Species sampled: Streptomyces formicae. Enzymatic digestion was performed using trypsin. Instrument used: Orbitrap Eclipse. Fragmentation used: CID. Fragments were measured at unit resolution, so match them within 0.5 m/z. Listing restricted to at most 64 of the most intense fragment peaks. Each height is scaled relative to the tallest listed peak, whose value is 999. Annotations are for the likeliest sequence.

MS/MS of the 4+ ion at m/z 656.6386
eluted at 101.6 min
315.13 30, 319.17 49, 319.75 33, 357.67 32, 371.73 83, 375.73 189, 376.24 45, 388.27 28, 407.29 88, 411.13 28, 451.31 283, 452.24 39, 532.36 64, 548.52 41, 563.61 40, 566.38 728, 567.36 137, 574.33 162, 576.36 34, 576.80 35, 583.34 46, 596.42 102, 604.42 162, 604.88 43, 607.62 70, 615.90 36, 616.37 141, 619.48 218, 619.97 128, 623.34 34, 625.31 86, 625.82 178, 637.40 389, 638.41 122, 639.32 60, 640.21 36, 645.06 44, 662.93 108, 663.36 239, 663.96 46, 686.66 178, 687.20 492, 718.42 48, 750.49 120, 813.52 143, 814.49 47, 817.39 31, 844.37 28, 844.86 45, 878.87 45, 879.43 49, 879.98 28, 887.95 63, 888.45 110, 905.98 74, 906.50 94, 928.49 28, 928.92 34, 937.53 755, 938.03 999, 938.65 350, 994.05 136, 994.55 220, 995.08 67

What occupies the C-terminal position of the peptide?
Lysine, i.e. K.

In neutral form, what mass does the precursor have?
By the relation M = (m/z − 1.00728) × 4, M is 2622.525 Da.

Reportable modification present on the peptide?
Yes. Mods: a TMTpro tag on the N-terminus and a TMTpro tag on K19.

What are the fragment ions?
451.31 (y1+), 566.38 (y2+), 637.40 (y3+), 319.17 (y3++), 750.49 (y4+), 375.73 (y4++), 906.50 (y14++), 532.36 (b2+), 371.73 (b4++), 813.52 (b5+), 407.29 (b5++), 718.42 (b11++), 888.45 (b14++), 938.03 (b15++), 994.55 (b16++), 619.48 (y3-H2O+), 452.24 (y1+ isotope), 567.36 (y2+ isotope), 638.41 (y3+ isotope), 814.49 (b5+ isotope)

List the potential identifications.
[TMTpro]-INPLAPAELVIDHSVIADK[TMTpro]
Estimated confidence: 99%
Competing matches: none close

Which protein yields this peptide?
Aconitate hydratase (acnA, A0ABY3WH44), residues 117 to 135 (shared; other genes: 1).

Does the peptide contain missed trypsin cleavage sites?
Missed cleavages: none.

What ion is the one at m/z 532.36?
mz=532.36; ion=b2+; description=the first 2 residues (IN), charge 1+